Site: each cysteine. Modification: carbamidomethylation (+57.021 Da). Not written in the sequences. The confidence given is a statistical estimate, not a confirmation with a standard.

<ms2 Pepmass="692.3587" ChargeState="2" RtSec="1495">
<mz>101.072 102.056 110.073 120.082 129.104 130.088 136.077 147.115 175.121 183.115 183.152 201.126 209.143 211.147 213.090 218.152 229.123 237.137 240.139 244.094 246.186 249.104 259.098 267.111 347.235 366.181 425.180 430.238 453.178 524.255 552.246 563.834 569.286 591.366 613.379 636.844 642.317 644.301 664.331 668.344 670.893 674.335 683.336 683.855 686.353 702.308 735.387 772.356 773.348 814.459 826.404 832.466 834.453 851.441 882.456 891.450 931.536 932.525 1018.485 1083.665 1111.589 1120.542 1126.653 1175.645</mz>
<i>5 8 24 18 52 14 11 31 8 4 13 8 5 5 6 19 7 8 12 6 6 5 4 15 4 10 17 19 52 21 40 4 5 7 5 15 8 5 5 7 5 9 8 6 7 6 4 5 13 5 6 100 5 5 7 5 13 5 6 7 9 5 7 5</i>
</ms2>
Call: ADEHVPGSPFTVK
Match probability: 0.90
Other contenders: nothing close
Modifications: none
Calculated mass: 1382.6830 Da
Backbone bonds with an ion: 5 of 12
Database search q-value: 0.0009
Protein: Filamin-B (FLNB, O75369)
Residues: 2076-2088
Protein's organism: Homo sapiens
Cleavage: one end was not made by the enzyme
Assigned peaks:
- 832.466: y8
- 453.178: b4
- 129.104: y1-H2O
- 552.246: b5
- 147.115: y1
- 110.073: imm H
- 524.255: a5
- 120.082: imm F
- 425.180: a4
- 267.111: int EH
- 130.088: y1-NH3
- 931.536: y9
- 366.181: int EHV
- 237.137: int HV
- 201.126: int TV
- 102.056: imm E
- 246.186: y2
- 814.459: y8-H2O
- 209.143: int HV-CO
- 183.115: int TV-H2O
- 347.235: y3

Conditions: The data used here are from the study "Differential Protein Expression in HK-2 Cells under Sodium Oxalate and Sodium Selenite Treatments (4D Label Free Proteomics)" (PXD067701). Sampled organism(s): Homo sapiens. Experimental condition: strain: HK-2; material: cells. The peptides come from proteins digested with trypsin. Fragmentation: HCD; instrument: Q Exactive.